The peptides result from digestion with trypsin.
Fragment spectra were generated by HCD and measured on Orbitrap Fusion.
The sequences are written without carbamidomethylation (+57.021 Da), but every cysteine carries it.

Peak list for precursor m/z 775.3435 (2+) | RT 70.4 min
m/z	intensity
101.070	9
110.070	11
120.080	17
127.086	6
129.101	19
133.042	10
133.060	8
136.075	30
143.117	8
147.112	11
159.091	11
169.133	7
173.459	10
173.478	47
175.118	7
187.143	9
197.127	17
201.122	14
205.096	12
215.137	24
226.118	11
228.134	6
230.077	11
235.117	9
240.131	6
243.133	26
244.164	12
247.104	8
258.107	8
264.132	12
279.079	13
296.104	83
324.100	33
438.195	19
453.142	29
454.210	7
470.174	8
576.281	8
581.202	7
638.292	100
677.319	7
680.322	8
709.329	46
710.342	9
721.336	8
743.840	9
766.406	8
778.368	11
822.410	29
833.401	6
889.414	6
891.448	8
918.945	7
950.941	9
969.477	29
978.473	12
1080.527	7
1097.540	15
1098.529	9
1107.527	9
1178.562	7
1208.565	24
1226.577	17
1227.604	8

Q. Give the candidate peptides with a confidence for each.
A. CYEQFLAPSCFK
Probability: 99%

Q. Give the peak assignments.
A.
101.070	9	imm(Q)
110.070	11	?
120.080	17	imm(F)
127.086	6	?
129.101	19	y(1)-H2O
133.042	10	a(1)
133.060	8	?
136.075	30	imm(Y)
143.117	8	?
147.112	11	y(1)
159.091	11	?
169.133	7	?
173.459	10	?
173.478	47	?
175.118	7	?
187.143	9	?
197.127	17	?
201.122	14	?
205.096	12	?
215.137	24	?
226.118	11	?
228.134	6	?
230.077	11	?
235.117	9	?
240.131	6	?
243.133	26	?
244.164	12	?
247.104	8	?
258.107	8	int(EQ)
264.132	12	?
279.079	13	?
296.104	83	a(2)
324.100	33	b(2)
438.195	19	?
453.142	29	b(3)
454.210	7	y(3)
470.174	8	?
576.281	8	?
581.202	7	b(4)
638.292	100	y(5)
677.319	7	?
680.322	8	?
709.329	46	y(6)
710.342	9	?
721.336	8	?
743.840	9	?
766.406	8	?
778.368	11	?
822.410	29	y(7)
833.401	6	?
889.414	6	?
891.448	8	?
918.945	7	?
950.941	9	?
969.477	29	y(8)
978.473	12	?
1080.527	7	?
1097.540	15	y(9)
1098.529	9	?
1107.527	9	?
1178.562	7	?
1208.565	24	y(10)-H2O
1226.577	17	y(10)
1227.604	8	?